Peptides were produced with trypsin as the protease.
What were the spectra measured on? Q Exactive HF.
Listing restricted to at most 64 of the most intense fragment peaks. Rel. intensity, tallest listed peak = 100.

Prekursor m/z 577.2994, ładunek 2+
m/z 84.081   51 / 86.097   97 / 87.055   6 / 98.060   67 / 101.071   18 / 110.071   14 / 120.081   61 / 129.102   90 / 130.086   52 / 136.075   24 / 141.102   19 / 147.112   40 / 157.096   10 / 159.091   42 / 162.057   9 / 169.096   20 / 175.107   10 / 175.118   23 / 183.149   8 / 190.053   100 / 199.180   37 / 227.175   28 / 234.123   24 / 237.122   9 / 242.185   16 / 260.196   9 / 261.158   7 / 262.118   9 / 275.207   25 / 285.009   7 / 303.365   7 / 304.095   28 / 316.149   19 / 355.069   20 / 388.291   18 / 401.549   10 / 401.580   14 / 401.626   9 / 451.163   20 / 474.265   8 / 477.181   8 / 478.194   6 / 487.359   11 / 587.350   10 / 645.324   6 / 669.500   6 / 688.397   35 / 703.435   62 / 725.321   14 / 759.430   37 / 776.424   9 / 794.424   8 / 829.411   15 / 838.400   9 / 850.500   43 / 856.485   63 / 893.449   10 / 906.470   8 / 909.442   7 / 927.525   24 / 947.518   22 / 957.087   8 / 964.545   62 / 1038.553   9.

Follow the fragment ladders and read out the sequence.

The 2+ precursor ion, m/z 577.2994, has neutral mass 1152.584 Da.

y ions read from the C-terminal end; the starting point is water plus a proton (19.018):
y1 147.112: +128.094 = K
y2 275.207: +128.095 = K
y3 388.291: +113.084 = L/I
y4 487.359: +99.068 = V
y6 703.435: +216.076 = a gap, perhaps D + T, or E + S
y7 850.500: +147.065 = F
y8 964.545: +114.045 = N
Step from the final y ion to the whole peptide (MH+): 189.05 = M(+15.99) with the terminal +42.01

b-ion series, N-terminus onward, starting at 1.007 (a proton):
b1 190.053: +189.046 = M(+15.99) with the terminal +42.01
b2 304.095: +114.042 = N
b3 451.163: +147.068 = F

These singly charged ions give only part of the sequence: [Acetyl]-M[Oxidation]NF[216.076]VLKK. L is written for L/I.

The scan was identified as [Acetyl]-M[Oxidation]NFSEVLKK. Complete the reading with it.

Gap 216.076 -> SE (216.075)
The whole peptide comes to 1152.585 Da, against 1152.584 measured.

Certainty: 0.99
Identified fragments: {"147.112": "y1+", "275.207": "y2+", "388.291": "y3+", "487.359": "y4+", "703.435": "y6+", "850.500": "y7+", "964.545": "y8+", "190.053": "b1+", "304.095": "b2+", "451.163": "b3+", "129.102": "y1-H2O+", "130.086": "y1-NH3+", "947.518": "y8-NH3+", "474.265": "y8-NH3++", "162.057": "a1+", "234.123": "internal-NF-CO", "242.185": "internal-LK", "262.118": "internal-NF", "316.149": "internal-SEV", "478.194": "internal-NFSE", "84.081": "K-NH3 immonium", "86.097": "L/I immonium", "87.055": "N immonium", "120.081": "F immonium"}